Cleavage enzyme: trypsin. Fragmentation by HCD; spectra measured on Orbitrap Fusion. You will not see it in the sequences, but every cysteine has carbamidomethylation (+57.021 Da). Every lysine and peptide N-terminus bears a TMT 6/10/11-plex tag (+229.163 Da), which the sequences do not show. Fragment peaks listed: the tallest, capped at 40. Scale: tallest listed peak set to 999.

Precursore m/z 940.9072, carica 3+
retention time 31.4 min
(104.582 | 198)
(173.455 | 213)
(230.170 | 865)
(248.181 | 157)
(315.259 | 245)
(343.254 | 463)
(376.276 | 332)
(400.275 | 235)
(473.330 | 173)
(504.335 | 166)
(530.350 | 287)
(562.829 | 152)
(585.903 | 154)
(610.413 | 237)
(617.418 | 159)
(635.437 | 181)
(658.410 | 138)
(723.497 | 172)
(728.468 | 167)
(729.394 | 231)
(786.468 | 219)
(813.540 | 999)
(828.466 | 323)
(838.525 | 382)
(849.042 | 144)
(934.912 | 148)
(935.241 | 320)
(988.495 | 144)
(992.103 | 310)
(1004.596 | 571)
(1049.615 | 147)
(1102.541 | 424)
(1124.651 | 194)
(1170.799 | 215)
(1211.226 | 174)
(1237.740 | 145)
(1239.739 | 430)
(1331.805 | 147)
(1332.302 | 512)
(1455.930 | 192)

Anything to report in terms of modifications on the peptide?
No modifications to list.

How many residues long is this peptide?
A total of 20 residues.

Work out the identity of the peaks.
- y1+, 376.28
- y2+, 504.34
- y3+, 617.42
- y5+, 813.54
- y6+, 1170.80
- y6++, 585.90
- y7++, 635.44
- y9+, 1455.93
- y9++, 728.47
- y11++, 849.04
- y14++, 992.10
- y15++, 1049.62
- y18++, 1211.23
- y19++, 1239.74
- b1+, 343.25
- b2+, 400.28
- b4+, 610.41
- b5+, 723.50
- b6+, 838.53
- b9+, 1124.65
- b10+, 1237.74
- b15++, 1004.60
- a1+, 315.26
- precursor-H2O+++, 934.91
- precursor-NH3+++, 935.24
- cleaved tag, 230.17

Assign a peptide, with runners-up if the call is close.
IGPILDTNALQGEVKPVLQK 99%